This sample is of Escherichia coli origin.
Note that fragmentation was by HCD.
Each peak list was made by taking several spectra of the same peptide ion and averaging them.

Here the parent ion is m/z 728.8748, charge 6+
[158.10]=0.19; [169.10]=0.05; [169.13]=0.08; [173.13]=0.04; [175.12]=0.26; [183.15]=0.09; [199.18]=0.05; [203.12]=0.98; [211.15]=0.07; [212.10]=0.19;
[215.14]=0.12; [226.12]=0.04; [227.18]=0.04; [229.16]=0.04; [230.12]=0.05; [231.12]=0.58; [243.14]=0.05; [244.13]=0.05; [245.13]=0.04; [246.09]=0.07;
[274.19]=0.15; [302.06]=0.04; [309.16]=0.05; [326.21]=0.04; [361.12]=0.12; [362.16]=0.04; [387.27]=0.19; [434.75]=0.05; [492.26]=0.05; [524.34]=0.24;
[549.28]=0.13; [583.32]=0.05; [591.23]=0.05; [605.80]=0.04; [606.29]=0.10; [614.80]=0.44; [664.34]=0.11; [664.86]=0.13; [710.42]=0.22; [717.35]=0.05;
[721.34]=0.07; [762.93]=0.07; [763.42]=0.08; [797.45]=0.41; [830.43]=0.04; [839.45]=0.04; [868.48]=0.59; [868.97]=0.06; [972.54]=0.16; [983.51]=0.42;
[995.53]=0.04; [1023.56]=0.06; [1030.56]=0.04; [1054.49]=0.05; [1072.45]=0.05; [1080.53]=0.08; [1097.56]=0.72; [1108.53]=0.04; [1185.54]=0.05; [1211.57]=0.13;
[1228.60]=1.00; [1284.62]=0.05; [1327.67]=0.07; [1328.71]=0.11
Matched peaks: [(1023.56, "y9"), (1328.71, "y12 +PHA"), (664.86, "y12++"), (762.93, "y14++ +PV"), (868.97, "y16++ +PN[Deamidated]"), (868.48, "y8-H2O"), (434.75, "y8-H2O++"), (763.42, "y14++ 13C")]
Candidate peptides:
1) E[Glu->pyro-Glu]IADSIGAYLFVDM[Oxidation]AHVAGLVAAGVYPN[Deamidated]PVPHAHVVTTTTHK - uncertain, 60%